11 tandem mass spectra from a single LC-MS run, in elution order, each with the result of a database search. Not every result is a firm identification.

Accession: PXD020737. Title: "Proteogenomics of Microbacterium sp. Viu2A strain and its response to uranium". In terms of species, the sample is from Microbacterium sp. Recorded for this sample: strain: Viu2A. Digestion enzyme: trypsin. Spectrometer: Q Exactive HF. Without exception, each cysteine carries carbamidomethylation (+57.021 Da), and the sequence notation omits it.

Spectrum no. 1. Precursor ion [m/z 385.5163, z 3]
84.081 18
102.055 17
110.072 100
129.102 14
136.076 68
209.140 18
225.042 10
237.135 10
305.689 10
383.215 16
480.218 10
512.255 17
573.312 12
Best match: HVDAGYEHAR (90%)
Theoretical neutral mass: 1153.5265 Da
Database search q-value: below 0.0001
Order not fixed by the main ion series: H1-V2, D3-G5, H8-R10
Identified fragments: 102.055: imm(E) | 110.072: imm(H) | 136.076: imm(Y) | 209.140: a2 | 237.135: b2 | 383.215: y3 | 480.218: b5 | 512.255: y4

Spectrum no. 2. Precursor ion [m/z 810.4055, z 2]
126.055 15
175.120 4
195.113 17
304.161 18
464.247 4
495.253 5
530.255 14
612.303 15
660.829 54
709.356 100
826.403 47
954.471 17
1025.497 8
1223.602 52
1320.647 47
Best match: TTPPPTAQPQAPEER (99%)
Theoretical neutral mass: 1618.7951 Da
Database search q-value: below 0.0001
Order not fixed by the main ion series: P5-T6, P9-A11, P12-E13
Identified fragments: 175.120: y1 | 195.113: internal-PP | 304.161: y2 | 464.247: internal-PPPTA | 495.253: internal-PPTAQ | 530.255: y4 | 612.303: y11²⁺ | 660.829: y12²⁺ | 709.356: y13²⁺ | 826.403: y7 | 954.471: y8 | 1025.497: y9 | 1223.602: y11 | 1320.647: y12

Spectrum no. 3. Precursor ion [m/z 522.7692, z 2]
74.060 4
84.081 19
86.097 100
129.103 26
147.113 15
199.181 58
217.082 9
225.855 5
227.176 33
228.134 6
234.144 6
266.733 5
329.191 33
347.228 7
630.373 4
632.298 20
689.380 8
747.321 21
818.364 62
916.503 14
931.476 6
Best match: LLADTSDGPR (90%)
Theoretical neutral mass: 1043.5247 Da
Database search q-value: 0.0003
Order not fixed by the main ion series: T5-D7, G8-R10
Identified fragments: 74.060: imm(T) | 86.097: imm(L/I) | 199.181: a2 | 217.082: internal-DT | 227.176: b2 | 329.191: y3 | 632.298: y6 | 747.321: y7 | 818.364: y8

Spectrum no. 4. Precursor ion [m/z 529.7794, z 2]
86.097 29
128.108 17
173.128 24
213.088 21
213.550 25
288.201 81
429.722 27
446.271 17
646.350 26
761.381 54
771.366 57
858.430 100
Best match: VTPDAEALSR (85%)
Theoretical neutral mass: 1057.5404 Da
Order not fixed by the main ion series: V1-T2, A5-E6, A7-R10
Identified fragments: 86.097: imm(L/I) | 173.128: a2 | 213.088: internal-PD | 429.722: y8²⁺ | 446.271: y4 | 646.350: y6 | 761.381: y7 | 858.430: y8

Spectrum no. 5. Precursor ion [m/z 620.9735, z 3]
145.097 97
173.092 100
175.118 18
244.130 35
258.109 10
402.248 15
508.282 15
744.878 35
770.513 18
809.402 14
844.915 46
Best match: TAAEGATEDQLTRDVQR (90%)
Theoretical neutral mass: 1859.8973 Da
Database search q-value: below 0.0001
Order not fixed by the main ion series: T1-A2, G5-D9, Q10-D14, V15-Q16
Identified fragments: 145.097: a2 | 173.092: b2 | 175.118: y1 | 244.130: b3 | 258.109: internal-AEG | 402.248: y3 | 508.282: y8²⁺ | 744.878: y13²⁺ | 809.402: y14²⁺ | 844.915: y15²⁺

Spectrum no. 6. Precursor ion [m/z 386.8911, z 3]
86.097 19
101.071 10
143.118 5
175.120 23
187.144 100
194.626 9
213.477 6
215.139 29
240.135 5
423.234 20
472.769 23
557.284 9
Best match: TLVSALADGRR (90%)
Theoretical neutral mass: 1157.6517 Da
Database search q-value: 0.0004
Order not fixed by the main ion series: T1-L2, S4-D8, G9-R10
Identified fragments: 86.097: imm(L/I) | 175.120: y1 | 187.144: a2 | 194.626: y3²⁺ | 215.139: b2 | 423.234: y8²⁺ | 472.769: y9²⁺ | 557.284: y5-NH3

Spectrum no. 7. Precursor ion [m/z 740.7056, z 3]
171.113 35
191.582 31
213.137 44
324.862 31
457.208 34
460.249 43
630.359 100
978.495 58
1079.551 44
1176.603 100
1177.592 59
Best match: AAENAGIASSATPTGSGFGLGGGAAK (60%)
Identified fragments: 171.113: internal-GI | 457.208: b5 | 460.249: y6 | 630.359: y8 | 978.495: y12 | 1079.551: y13 | 1176.603: y14

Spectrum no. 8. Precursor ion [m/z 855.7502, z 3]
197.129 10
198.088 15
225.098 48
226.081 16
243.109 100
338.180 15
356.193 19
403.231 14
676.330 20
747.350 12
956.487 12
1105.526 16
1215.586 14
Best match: QNIPVFARGEGAASGDTFASADNAAK (60%)
Identified fragments: 197.129: internal-PV | 225.098: b2-H2O | 226.081: b2-NH3 | 243.109: b2 | 338.180: b3-H2O | 356.193: b3 | 403.231: y4 | 676.330: y7 | 1105.526: y23²⁺

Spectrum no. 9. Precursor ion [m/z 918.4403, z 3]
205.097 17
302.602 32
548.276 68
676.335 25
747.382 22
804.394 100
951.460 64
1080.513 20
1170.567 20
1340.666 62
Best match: SILETERPEDGIFGEEFGAQGSTQR (90%)
Theoretical neutral mass: 2752.2940 Da
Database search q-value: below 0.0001
Order not fixed by the main ion series: S1-D10, G11-I12, F13-E15, G21-R25
Identified fragments: 205.097: internal-FG | 548.276: y5 | 676.335: y6 | 747.382: y7 | 804.394: y8 | 951.460: y9 | 1080.513: y10 | 1170.567: b10 | 1340.666: b12

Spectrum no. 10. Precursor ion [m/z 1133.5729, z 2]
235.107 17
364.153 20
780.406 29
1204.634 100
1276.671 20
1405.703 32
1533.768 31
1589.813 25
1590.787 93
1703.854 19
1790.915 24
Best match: AYELSLGGAEAPVIDGYTGVQR (60%)
Identified fragments: 235.107: b2 | 364.153: b3 | 780.406: y7 | 1204.634: y11 | 1589.813: y16

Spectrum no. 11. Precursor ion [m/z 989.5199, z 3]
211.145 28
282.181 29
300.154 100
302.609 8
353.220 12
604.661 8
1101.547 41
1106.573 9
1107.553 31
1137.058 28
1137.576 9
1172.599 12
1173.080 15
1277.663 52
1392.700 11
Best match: GLELPIAAPNSQGELVRDANVENSVFAR (90%)
Theoretical neutral mass: 2965.5257 Da
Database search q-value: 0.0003
Order not fixed by the main ion series: G1-E3, P5-I6, P9-D18, A19-E22, N23-R28
Identified fragments: 211.145: internal-LP | 282.181: internal-PIA | 300.154: b3 | 353.220: internal-PIAA | 1101.547: y20²⁺ | 1106.573: y10 | 1137.058: y21²⁺ | 1137.576: b22²⁺ | 1172.599: y22²⁺ | 1277.663: y24²⁺